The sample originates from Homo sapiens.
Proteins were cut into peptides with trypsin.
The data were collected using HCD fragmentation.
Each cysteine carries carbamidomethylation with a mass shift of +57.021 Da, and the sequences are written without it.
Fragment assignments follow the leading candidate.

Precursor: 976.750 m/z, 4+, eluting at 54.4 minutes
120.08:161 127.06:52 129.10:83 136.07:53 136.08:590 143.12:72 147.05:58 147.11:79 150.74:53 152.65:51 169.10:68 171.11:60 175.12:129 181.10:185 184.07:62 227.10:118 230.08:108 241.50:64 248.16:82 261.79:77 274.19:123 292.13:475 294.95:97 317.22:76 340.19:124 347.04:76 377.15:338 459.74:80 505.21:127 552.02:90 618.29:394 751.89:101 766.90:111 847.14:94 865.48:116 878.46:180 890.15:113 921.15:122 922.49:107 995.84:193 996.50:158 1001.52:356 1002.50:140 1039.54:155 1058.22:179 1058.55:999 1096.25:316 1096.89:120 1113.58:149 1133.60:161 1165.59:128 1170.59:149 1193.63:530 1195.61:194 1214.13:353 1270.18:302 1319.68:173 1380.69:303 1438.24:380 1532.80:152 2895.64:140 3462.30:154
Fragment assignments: [(120.08, "F immonium"), (129.10, "y1-H2O"), (136.08, "Y immonium"), (147.11, "y1"), (230.08, "b2"), (317.22, "y3"), (340.19, "LPE internal"), (377.15, "b3"), (505.21, "b4"), (618.29, "b5"), (847.14, "y23+++"), (1001.52, "y27+++"), (1058.22, "y29+++"), (1058.55, "y29+++ 13C"), (1113.58, "y20++"), (1133.60, "y31+++"), (1270.18, "y23++")]
Matches:
* NDFQLIGIQDGYLSLLQDSGEVREDLRLPEGDLGK via the M+1 peak - 35%
* NDFQLIGIQDGYLSLLQ[+0.9840]DSGEVREDLRLPEGDLGK - 35%
* NDFQLIGIQ[+0.9840]DGYLSLLQDSGEVREDLRLPEGDLGK - 15%
Organism: Homo sapiens